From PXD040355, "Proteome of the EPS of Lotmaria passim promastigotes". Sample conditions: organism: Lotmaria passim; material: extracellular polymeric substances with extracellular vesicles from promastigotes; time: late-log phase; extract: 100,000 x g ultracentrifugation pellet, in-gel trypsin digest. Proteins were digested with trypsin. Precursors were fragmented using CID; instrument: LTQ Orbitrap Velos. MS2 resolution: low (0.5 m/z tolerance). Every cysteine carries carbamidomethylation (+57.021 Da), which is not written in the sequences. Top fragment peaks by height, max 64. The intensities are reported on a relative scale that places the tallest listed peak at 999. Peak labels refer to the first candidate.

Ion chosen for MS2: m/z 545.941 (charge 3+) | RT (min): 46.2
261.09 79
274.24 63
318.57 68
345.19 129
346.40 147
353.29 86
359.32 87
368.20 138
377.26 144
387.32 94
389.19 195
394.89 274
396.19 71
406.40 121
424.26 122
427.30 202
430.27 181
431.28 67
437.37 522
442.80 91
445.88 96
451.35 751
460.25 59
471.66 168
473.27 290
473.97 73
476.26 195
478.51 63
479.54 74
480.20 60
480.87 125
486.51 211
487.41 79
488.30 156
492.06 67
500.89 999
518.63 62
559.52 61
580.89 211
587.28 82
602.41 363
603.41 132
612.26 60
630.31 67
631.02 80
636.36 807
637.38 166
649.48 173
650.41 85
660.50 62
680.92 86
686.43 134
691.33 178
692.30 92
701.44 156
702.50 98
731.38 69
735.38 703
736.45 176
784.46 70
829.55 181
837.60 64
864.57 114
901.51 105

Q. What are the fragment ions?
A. b8++ 500.89 | y5 636.36 | b7++ 451.35 | y6 735.38 | y8++ 473.27 | b6++ 394.89 | b9++ 580.89 | y4 476.26 | a3 389.19 | b5 691.33 | y6 M+1 736.45 | y5 M+1 637.38 | b5++ 346.40 | y3 377.26 | y6++ 368.20 | b7 901.51 | b5 M+1 692.30 | y6-H2O++ or y3-H2O 359.32 | b11++ 680.92 | b12++ 731.38 | b10++ 630.31

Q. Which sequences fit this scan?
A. YRPNCPIVCVTTR, 99%

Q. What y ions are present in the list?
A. y3, y4, y5, y6 and y8.

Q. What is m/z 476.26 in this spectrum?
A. It is y4 at m/z 476.26: the last 4 residues (VTTR), charge 1+.

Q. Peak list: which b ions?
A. b5, b6, b7, b8, b9, b10, b11 and b12.

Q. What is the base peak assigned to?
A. It is b8++ at m/z 500.89: the first 8 residues (YRPNCPIV), charge 2+.